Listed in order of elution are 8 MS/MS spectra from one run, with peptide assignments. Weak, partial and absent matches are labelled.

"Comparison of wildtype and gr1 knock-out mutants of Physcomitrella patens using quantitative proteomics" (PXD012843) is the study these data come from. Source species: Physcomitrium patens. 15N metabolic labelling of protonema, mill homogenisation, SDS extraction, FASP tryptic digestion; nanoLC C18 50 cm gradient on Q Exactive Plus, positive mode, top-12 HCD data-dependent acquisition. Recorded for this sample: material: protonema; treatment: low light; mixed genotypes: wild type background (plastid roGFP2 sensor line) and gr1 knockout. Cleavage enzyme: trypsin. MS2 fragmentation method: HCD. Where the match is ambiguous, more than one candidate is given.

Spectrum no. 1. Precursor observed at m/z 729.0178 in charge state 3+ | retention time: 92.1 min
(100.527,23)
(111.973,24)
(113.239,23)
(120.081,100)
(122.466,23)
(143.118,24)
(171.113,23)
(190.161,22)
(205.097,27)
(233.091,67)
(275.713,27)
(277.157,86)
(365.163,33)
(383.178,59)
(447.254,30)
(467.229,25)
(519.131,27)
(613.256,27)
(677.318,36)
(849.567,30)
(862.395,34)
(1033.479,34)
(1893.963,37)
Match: AVSGQKDEAFFAANASAQESR selected as M+1
Conf.: 90%
Chemical formula: C92H142N28O34
Matched intensity: 43%
Matched peaks: y6 677.318, y8 862.395, y9^2 467.229, b2 171.113, b10 1033.479, b6-H2O^2 277.157, a2 143.118, imm F 120.081

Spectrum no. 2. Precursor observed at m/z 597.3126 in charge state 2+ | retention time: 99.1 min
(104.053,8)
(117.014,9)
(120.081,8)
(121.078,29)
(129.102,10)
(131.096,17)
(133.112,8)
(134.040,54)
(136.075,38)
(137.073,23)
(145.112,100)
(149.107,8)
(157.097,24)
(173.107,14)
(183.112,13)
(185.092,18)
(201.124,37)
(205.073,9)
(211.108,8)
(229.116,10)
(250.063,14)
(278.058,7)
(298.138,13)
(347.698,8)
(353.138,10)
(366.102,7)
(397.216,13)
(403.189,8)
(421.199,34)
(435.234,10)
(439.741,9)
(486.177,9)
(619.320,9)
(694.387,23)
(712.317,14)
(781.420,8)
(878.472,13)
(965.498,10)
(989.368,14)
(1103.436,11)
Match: EVSPSPSLHIQ
Conf.: 99%
Chemical formula: C52H84N14O18
Error: +1.5 ppm
Matched intensity: 25%
Matched peaks: y3 397.216, y6 694.387, y6^2 347.698, y7 781.420, y8 878.472, y8^2 439.741, y9 965.498, b2 229.116, b2-H2O 211.108, b3-H2O 298.138, a2 201.124, int(PSLH) 435.234, int(PSPSLH) 619.320

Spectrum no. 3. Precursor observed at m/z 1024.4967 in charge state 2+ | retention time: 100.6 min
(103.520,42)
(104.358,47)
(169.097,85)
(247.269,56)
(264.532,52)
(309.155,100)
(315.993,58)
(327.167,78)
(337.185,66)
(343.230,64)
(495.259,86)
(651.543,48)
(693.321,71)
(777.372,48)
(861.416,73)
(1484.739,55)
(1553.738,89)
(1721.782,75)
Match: PASAPAPAPESVDDEEAAPVK
Conf.: 90%
Chemical formula: C88H138N22O34
Error: +2.1 ppm
Matched intensity: 64%
Matched peaks: y3 343.230, y13^2 693.321, y15 1553.738, y15^2 777.372, y17^2 861.416, b2 169.097, b4 327.167, b6 495.259, b4-H2O 309.155, int(APAP) 337.185

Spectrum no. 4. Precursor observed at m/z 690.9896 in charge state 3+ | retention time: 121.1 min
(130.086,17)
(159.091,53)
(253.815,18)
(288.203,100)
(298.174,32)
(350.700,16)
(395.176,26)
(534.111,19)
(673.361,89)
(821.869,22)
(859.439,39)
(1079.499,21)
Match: AWHVNQM[Oxidation]AGNSWGNVDIR
Conf.: 60%
Matched peaks: y2 288.203, y6 673.361, y7 859.439, b3 395.176, imm W 159.091

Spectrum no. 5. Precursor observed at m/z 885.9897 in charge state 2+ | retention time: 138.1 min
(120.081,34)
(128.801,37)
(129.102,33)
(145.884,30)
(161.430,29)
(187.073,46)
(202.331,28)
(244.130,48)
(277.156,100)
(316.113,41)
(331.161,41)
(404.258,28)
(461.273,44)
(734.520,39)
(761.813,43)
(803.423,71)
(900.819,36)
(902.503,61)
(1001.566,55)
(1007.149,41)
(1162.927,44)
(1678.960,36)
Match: KDSPLDIVVINDTGGVK selected as M+1
Conf.: 90%
Chemical formula: C77H132N20O27
Matched intensity: 37%
Matched peaks: y5 461.273, y8 803.423, y9 902.503, y10 1001.566, b2 244.130, b3 331.161, y1-H2O 129.102

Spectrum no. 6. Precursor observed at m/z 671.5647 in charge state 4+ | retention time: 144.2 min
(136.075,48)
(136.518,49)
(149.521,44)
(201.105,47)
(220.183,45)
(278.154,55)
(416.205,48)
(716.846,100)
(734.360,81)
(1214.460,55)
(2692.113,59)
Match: ANSGHPGLPMGC[Carbamidomethyl]APMGHILYDEVMK selected as M+1
Conf.: 60%
Matched peaks: y2 278.154, y12^2 716.846, b8 734.360, b9^2 416.205, imm Y 136.075

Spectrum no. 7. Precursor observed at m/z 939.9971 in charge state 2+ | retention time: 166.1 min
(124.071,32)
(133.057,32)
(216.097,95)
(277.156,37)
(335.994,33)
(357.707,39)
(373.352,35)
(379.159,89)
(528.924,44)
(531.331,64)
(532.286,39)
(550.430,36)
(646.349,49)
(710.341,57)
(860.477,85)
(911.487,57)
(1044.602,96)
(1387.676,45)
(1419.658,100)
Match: SQYLDDIAILTN[Deamidated]GTVVR
Conf.: 90%
Chemical formula: C82H135N21O29
Error: +3.3 ppm
Matched intensity: 43%
Matched peaks: y6 646.349, y8 860.477, y10 1044.602, b2 216.097, b3 379.159, b13-H2O 1387.676

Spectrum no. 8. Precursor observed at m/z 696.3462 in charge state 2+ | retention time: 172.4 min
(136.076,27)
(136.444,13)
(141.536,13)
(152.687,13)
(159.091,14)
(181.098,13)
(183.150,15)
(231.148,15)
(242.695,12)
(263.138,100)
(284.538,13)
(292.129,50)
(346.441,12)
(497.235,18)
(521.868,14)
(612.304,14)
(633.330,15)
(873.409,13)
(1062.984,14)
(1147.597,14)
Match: YQVIEPLNGDPF
Conf.: 80%
Matched peaks: y2 263.138, b2 292.129, b5 633.330, int(PLNGD) 497.235, imm Y 136.076